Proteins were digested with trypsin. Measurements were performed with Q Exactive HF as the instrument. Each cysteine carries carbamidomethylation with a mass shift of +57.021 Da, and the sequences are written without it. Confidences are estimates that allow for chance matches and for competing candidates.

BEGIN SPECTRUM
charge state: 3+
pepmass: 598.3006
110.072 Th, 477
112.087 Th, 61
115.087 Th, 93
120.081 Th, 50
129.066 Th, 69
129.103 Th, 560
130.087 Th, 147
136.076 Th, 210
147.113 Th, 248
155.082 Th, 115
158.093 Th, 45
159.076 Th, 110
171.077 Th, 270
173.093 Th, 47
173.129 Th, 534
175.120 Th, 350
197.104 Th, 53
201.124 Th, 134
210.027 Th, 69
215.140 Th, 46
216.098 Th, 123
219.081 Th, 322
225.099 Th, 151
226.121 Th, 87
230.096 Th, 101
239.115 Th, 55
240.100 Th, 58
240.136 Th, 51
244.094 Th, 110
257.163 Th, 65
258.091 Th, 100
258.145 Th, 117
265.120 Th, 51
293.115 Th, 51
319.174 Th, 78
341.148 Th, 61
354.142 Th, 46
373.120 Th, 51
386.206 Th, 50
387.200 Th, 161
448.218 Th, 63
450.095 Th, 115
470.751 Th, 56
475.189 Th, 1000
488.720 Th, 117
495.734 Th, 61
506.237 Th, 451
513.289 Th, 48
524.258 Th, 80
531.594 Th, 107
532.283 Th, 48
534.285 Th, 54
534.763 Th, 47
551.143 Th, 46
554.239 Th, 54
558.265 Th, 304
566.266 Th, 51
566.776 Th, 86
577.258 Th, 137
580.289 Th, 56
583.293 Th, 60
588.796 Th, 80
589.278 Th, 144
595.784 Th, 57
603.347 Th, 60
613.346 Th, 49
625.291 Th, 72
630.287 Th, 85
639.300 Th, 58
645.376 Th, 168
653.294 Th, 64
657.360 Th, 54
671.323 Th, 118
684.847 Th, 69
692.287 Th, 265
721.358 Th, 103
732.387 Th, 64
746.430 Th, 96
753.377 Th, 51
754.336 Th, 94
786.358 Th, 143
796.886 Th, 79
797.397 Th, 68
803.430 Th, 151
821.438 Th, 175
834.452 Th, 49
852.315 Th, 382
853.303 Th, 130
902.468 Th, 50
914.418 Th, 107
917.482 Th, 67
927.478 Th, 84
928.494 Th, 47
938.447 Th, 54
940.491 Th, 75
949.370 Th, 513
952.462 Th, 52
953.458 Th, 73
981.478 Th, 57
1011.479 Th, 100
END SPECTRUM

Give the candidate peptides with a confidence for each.
1) TVSHEAEVHAESLQQK (99%)

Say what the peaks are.
110.072 [Imm-H], 129.103 [y1-H2O], 130.087 [y1-NH3], 147.113 [y1], 173.129 [a2], 201.124 [b2], 257.163 [y2-H2O], 258.145 [y2-NH3], 354.142 [int(SHE)], 386.206 [y3-NH3], 470.751 [y8++], 495.734 [b9++], 531.594 [y14+++], 595.784 [b11++], 603.347 [y5], 625.291 [b6], 630.287 [b12-H2O++], 639.300 [b12++], 684.847 [y12++], 732.387 [y6], 753.377 [y13++], 754.336 [b7], 796.886 [y14++], 803.430 [y7], 940.491 [y8]